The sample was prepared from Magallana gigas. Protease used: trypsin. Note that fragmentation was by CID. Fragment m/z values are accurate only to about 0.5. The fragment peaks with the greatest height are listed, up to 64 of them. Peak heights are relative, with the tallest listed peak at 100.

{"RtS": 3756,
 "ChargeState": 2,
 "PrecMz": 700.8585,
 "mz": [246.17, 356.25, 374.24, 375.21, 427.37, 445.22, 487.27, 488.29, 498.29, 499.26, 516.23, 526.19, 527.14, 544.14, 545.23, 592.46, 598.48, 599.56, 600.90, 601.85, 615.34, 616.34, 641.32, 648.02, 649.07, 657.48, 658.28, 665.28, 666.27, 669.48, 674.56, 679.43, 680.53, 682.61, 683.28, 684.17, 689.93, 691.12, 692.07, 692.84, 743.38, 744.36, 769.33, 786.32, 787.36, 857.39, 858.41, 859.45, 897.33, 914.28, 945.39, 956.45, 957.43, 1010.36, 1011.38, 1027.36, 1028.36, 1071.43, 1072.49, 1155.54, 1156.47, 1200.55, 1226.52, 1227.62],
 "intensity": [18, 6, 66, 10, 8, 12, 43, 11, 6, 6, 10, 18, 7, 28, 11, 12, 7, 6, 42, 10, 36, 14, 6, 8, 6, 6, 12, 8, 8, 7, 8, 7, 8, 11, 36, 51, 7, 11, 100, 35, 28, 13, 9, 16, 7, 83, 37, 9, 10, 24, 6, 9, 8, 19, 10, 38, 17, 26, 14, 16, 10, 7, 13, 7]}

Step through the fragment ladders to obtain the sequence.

With m/z 700.8585 and charge 2+, the precursor has a neutral mass of 1399.702 Da.

We read the y series from the C-terminus, starting from water plus a proton (19.018):
y2 246.17: +227.15 = maybe A + R, or K/Q + V, or L/I + N; order not shown
y3 374.24: +128.07 = K/Q
y4 487.27: +113.03 = L/I
y5 615.34: +128.07 = K/Q
y6 743.38: +128.04 = K/Q
y7 857.39: +114.01 = N
y8 956.45: +99.06 = V
y9 1071.43: +114.98 = D
y10 1200.55: +129.12 = E
Last y ion to MH+: 200.16 = maybe A + E, or L/I + S, or T + V; order not shown

b ladder, read from the N-terminal end, beginning with a proton (1.007):
b ion 445.22: +444.21 = a gap, not read here
b ion 544.14: +98.92 = V
b ion 658.28: +114.14 = N
b ion 786.32: +128.04 = K/Q
b ion 914.28: +127.96 = K/Q
b ion 1027.36: +113.08 = L/I
b ion 1155.54: +128.18 = K/Q
b ion 1226.52: +70.98 = A
Gap between the last b ion and the whole peptide (MH+, less water): 156.18 = R

These singly charged ions give only part of the sequence: [gap 200.16]EDVN(K/Q)(K/Q)L(K/Q)AR. Any L could be I.

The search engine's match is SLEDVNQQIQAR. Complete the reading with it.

200.16 Da is SL, whose residues add up to 200.116.
Calculated mass 1399.706 Da; observed 1399.702 Da.

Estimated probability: 0.99
Matched peaks:
246.17 y2
356.25 y3-H2O
374.24 y3
375.21 y3 isotope
445.22 b4
487.27 y4
488.29 y4 isotope
516.23 a5
526.19 b5-H2O
527.14 b5-H2O isotope
544.14 b5
545.23 b5 isotope
600.90 y10(2+)
615.34 y5
616.34 y5 isotope
641.32 b6-NH3
657.48 y11(2+)
658.28 b6
692.07 precursor-H2O(2+)
743.38 y6
744.36 y6 isotope
769.33 b7-NH3
786.32 b7
787.36 b7 isotope
857.39 y7
858.41 y7 isotope
897.33 b8-NH3
914.28 b8
956.45 y8
1010.36 b9-NH3
1011.38 b9-NH3 isotope
1027.36 b9
1028.36 b9 isotope
1071.43 y9
1072.49 y9 isotope
1155.54 b10
1156.47 b10 isotope
1200.55 y10
1226.52 b11
1227.62 b11 isotope